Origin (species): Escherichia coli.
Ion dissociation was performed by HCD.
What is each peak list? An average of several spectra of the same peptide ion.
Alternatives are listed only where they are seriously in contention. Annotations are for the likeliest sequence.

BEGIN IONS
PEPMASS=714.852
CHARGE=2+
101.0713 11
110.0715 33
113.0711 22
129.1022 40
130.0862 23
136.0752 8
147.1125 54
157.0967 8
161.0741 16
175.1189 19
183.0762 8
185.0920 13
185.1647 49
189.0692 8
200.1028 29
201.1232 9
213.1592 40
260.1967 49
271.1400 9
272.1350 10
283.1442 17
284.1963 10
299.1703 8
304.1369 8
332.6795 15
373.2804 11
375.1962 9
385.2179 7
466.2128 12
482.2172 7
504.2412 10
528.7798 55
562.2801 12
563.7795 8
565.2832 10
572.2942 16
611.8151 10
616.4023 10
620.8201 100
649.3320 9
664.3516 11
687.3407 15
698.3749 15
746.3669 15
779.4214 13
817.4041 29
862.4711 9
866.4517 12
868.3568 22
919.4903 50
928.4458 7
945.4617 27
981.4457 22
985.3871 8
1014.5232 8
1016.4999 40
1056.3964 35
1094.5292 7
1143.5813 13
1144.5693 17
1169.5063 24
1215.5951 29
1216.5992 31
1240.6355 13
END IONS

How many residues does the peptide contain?
14 residues.

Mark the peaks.
147.1125 (y1); 260.1967 (y2); 373.2804 (y3); 616.4023 (y6); 862.4711 (y8); 919.4903 (y9); 528.7798 (y10++); 1143.5813 (y11); 572.2942 (y11++); 1240.6355 (y12); 620.8201 (y12++); 189.0692 (b2); 985.3871 (b10); 1169.5063 (b12); 129.1022 (y1-H2O); 130.0862 (y1-NH3); 563.7795 (y11-NH3++); 611.8151 (y12-H2O++); 161.0741 (a2); 157.0967 (int PS-CO); 185.0920 (int PS); 110.0715 (imm. H); 1144.5693 (y11 isotope)

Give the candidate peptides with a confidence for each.
GMPSHGMDTAAILK
Assignment confidence: 0.99
Lower-ranked matches: none found

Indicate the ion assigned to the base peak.
m/z 620.8201 is labelled y12++, which refers to the last 12 residues (PSHGMDTAAILK), charge 2+.

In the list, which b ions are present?
b2, b10 and b12.

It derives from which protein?
L-carnitine CoA-transferase (caiB, P31572), residues 370 to 383.